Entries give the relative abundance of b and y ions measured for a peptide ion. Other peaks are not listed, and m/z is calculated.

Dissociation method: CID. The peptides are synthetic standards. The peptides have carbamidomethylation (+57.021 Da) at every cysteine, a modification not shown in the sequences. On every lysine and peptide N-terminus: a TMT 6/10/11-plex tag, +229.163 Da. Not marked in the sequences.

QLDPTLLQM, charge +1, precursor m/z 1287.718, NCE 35
471.3128	6	b(2)
586.3398	100	b(3)
683.3926	1	b(4)
702.3855	5	y(6)
784.4402	12	b(5)
817.4124	1	y(7)
897.5243	38	b(6)
930.4965	1	y(8)
1010.6083	57	b(7)
1138.6670	56	b(8)

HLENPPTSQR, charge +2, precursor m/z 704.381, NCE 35
303.1775	5	y(2)
343.1850	2	y(6)^2+
367.2291	37	b(1)
410.7294	7	b(5)^2+
480.3132	25	b(2)
509.7796	2	b(7)^2+
553.2956	3	b(8)^2+
588.3100	13	y(5)
609.3558	62	b(3)
617.3249	12	b(9)^2+
685.3628	100	y(6)
723.3987	87	b(4)
799.4057	55	y(7)
820.4515	5	b(5)
928.4483	37	y(8)
1018.5519	3	b(7)
1041.5323	50	y(9)
1105.5840	5	b(8)
1233.6425	8	b(9)

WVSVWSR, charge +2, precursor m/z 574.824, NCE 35
175.1190	13	y(1)
262.1510	5	y(2)
274.1530	4	y(4)^2+
416.2495	64	b(1)
448.2303	12	y(3)
515.3179	35	b(2)
547.2987	15	y(4)
602.3500	38	b(3)
634.3307	48	y(5)
701.4184	100	b(4)
733.3992	95	y(6)
887.4977	56	b(5)
974.5297	47	b(6)

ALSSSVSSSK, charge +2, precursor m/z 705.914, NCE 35
301.2073	28	b(1)
368.7238	2	y(5)^2+
376.2757	90	y(1)
414.2914	29	b(2)
455.7558	3	y(7)^2+
463.3078	16	y(2)
499.2718	7	y(8)^2+
501.3234	26	b(3)
550.3398	29	y(3)
555.8138	5	y(9)^2+
588.3555	33	b(4)
637.3718	57	y(4)
675.3875	100	b(5)
736.4402	17	y(5)
774.4559	26	b(6)
823.4723	24	y(6)
861.4879	20	b(7)
910.5043	26	y(7)
948.5200	7	b(8)
997.5363	55	y(8)
1035.5520	19	b(9)
1110.6204	29	y(9)

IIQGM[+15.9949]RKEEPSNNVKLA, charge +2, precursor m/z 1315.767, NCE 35
1071.6360	100	y(8)
1200.6786	40	y(9)
1214.7010	80	b(15)^2+
1271.2432	100	b(16)^2+
1559.8979	40	b(9)

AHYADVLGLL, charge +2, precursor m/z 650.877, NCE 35
394.2004	5	b(5)^2+
415.2915	1	y(4)
443.7346	14	b(6)^2+
500.2767	10	b(7)^2+
500.7767	5	y(9)^2+
514.3599	2	y(5)
528.7874	100	b(8)^2+
585.3295	25	b(9)^2+
601.3296	1	b(3)
629.3868	1	y(6)
787.3936	2	b(5)
886.4620	5	b(6)
999.5461	3	b(7)
1000.5462	1	y(9)
1056.5675	2	b(8)

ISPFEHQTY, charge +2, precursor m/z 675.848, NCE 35
343.2543	2	b(1)
411.1874	2	y(3)
430.2863	5	b(2)
470.7581	17	b(6)^2+
527.3391	1	b(3)
534.7874	100	b(7)^2+
548.2463	8	y(4)
585.3113	84	b(8)^2+
803.4501	18	b(5)
921.4101	1	y(7)
940.5090	19	b(6)
1008.4421	2	y(8)

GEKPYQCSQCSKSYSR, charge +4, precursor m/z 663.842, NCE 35
387.2497	44	b(3)^2+
416.2343	22	b(2)
435.7761	11	b(4)^2+
478.7718	6	y(6)^2+
512.2463	11	y(4)
517.3077	28	b(5)^2+
558.7871	11	y(7)^2+
581.3370	61	b(6)^2+
594.9415	6	y(12)^3+
622.8164	17	y(8)^2+
704.8684	22	b(8)^2+
714.3744	22	b(12)^3+
743.3851	33	b(13)^3+
746.3477	100	y(10)^2+
768.8977	44	b(9)^2+
773.4922	11	b(3)
789.3926	11	y(15)^3+
797.7395	33	b(14)^3+
810.3770	22	y(11)^2+
826.7502	67	b(15)^3+
848.9130	6	b(10)^2+
892.4290	11	b(11)^2+
940.4351	61	y(13)^2+
1161.6669	17	b(6)

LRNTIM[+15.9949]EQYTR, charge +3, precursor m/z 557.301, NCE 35
567.2885	50	y(4)
616.3370	50	b(8)^2+
697.8686	100	b(9)^2+
748.3925	100	b(10)^2+

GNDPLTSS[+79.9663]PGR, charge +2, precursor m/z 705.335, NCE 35
329.1932	30	y(3)
401.2346	2	b(2)
496.1915	1	y(4)
516.2615	100	b(3)
583.2236	1	y(5)
684.2712	4	y(6)
726.3984	3	b(5)
797.3553	14	y(7)
827.4460	3	b(6)
894.4081	47	y(8)
914.4781	2	b(7)
1235.5507	2	b(10)

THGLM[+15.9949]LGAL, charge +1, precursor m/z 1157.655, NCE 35
468.2768	8	b(2)
525.2983	8	b(3)
638.3823	21	b(4)
785.4177	19	b(5)
827.4444	17	y(8)
898.5018	30	b(6)
955.5233	19	b(7)
1026.5604	100	b(8)

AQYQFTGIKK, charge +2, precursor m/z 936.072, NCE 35
301.2073	11	b(1)
376.2757	41	y(1)
429.2659	26	b(2)
502.8470	4	y(5)^2+
576.3813	9	y(6)^2+
592.3292	19	b(3)
640.4105	5	y(7)^2+
720.3878	39	b(4)
721.9422	24	y(8)^2+
733.5336	61	y(2)
748.4373	38	b(9)^2+
785.9715	29	y(9)^2+
846.6177	23	y(3)
867.4562	36	b(5)
903.6392	100	y(4)
968.5039	24	b(6)
1004.6868	48	y(5)
1025.5254	16	b(7)
1138.6094	28	b(8)
1151.7552	46	y(6)
1279.8138	22	y(7)
1442.8772	25	y(8)
1495.8673	24	b(9)
1570.9358	12	y(9)